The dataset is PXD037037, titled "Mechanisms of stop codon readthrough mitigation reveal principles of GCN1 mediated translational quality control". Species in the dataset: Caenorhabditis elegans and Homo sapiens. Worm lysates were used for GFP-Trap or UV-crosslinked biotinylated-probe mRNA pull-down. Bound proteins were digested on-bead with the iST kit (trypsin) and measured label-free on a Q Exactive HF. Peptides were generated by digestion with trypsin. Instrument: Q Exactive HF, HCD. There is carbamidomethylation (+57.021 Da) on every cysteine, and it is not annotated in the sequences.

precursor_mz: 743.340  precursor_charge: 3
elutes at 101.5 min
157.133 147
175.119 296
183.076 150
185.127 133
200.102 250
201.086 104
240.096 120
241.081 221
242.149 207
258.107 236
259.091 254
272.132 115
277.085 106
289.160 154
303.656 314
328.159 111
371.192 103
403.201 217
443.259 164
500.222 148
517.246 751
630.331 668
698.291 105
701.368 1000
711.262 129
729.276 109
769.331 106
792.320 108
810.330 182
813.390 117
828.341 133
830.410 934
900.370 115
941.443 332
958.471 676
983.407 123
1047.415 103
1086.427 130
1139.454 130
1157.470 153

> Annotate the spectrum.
[(157.133, "AL-CO internal"), (175.119, "y1"), (183.076, "EA-H2O internal"), (185.127, "AL internal"), (201.086, "EA internal"), (240.096, "QE-H2O internal"), (241.081, "EE-H2O internal"), (242.149, "LQ internal"), (258.107, "QE internal"), (259.091, "EE internal"), (272.132, "y2-NH3"), (277.085, "M[Oxidation]E internal"), (289.160, "y2"), (371.192, "LQE internal"), (403.201, "y3"), (500.222, "y4-NH3"), (517.246, "y4"), (630.331, "y5"), (701.368, "y6"), (711.262, "b6-H2O"), (729.276, "b6"), (810.330, "b7-H2O"), (813.390, "y7-NH3"), (828.341, "b7"), (830.410, "y7"), (941.443, "y8-NH3"), (958.471, "y8"), (1086.427, "b9"), (1139.454, "b10-H2O"), (1157.470, "b10")]

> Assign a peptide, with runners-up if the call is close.
YSTM[Oxidation]ETVEEALQEAINNNR
Conf.: confident, 99%
Next best: nothing close